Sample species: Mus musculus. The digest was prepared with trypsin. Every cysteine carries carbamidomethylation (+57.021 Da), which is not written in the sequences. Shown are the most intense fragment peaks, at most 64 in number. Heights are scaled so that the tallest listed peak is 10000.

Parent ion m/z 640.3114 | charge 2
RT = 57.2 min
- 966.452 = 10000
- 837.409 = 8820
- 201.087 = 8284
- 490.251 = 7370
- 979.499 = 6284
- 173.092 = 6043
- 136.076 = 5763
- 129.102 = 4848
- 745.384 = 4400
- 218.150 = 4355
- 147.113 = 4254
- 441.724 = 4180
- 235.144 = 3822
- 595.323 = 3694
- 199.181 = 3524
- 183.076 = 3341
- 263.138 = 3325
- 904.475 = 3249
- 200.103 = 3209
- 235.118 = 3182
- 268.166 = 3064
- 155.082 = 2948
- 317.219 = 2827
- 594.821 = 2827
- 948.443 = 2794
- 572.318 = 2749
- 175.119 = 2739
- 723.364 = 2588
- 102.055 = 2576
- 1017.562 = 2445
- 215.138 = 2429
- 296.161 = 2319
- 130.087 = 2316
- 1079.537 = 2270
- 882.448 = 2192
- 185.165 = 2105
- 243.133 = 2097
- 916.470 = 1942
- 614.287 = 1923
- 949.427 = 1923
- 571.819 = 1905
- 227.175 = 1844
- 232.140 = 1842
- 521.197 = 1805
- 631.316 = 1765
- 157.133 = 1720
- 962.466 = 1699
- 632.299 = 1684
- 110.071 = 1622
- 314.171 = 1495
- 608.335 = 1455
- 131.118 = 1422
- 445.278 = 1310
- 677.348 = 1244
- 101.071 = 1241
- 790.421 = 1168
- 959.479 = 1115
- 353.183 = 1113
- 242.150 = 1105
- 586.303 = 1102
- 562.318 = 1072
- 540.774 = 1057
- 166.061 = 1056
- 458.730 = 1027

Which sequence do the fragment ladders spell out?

The 2+ precursor at m/z 640.3114 corresponds to a neutral mass of 1278.608 Da.

Beginning at water plus a proton (19.018), read the y ions from the C-terminus:
y1 147.113: +128.095 = K
y2 218.150: +71.037 = A
y3 317.219: +99.069 = V
y4 445.278: +128.059 = Q
y5 608.335: +163.057 = Y
y6 723.364: +115.029 = tentatively D
y7 837.409: +114.045 = N
y8 966.452: +129.043 = E
y9 1079.537: +113.085 = L/I
Beyond the last y ion, up to the whole peptide (MH+): 200.08 = a gap (could be A + E, in either order)

b-ion series, N-terminus onward, starting at 1.007 (a proton):
b2 201.087: +200.080 = a gap (could be A + E, in either order)
b3 314.171: +113.084 = L/I

Sequence with mass gaps: <gap 200.080>LEN<gap 115.029>YQVAK. Each L may be isoleucine.

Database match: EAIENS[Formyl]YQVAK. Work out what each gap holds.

EA weighs 200.080, for the gap of 200.080.
S[Formyl] weighs 115.027, for the gap of 115.029.
The peptide's calculated mass is 1278.609 Da.

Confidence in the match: very likely
Ion assignments:
y1+: 147.113
y2+: 218.150
y3+: 317.219
y4+: 445.278
y5+: 608.335
y6+: 723.364
y7+: 837.409
y8+: 966.452
y9+: 1079.537
b2+: 201.087
b3+: 314.171
y1-H2O+: 129.102
y1-NH3+: 130.087
y6-H2O++: 353.183
y8-H2O+: 948.443
y8-NH3+: 949.427
b2-H2O+: 183.076
b3-H2O+: 296.161
a1+: 102.055
a2+: 173.092
internal IE-CO: 215.138
internal IE: 243.133
internal NS[Formyl]YQ: 521.197
Imm-Q: 101.071
Imm-Y: 136.076